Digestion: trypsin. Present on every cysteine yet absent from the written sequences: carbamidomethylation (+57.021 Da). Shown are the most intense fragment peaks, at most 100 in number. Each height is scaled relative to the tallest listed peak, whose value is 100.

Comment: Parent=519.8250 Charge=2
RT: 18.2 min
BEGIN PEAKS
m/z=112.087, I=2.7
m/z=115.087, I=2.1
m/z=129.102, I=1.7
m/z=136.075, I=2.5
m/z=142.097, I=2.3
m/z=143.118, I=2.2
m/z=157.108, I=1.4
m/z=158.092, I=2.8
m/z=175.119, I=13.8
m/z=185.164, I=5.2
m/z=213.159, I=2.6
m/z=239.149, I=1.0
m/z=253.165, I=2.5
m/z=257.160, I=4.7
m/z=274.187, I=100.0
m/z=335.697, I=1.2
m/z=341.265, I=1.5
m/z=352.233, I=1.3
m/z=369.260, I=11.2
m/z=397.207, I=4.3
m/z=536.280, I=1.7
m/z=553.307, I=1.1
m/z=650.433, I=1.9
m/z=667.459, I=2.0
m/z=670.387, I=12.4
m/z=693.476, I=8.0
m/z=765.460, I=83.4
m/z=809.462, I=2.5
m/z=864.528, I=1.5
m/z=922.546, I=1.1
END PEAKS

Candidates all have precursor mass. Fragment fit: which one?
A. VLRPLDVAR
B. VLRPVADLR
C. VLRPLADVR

Candidate C: VLRPLADVR. The b and y ion matches total 6 for A, 6 for B and 9 for C.

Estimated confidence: very strong
Ion assignments: imm R-NH3 112.087; y1-H2O+ 157.108; y1-NH3+ 158.092; y1+ 175.119; a2+ 185.164; b2+ 213.159; y2-NH3+ 257.160; y2+ 274.187; y6++ 335.697; a3+ 341.265; b3-NH3+ 352.233; b3+ 369.260; internal PLAD 397.207; b6+ 650.433; y6+ 670.387; b7+ 765.460; y7-NH3+ 809.462; b8+ 864.528; y8-NH3+ 922.546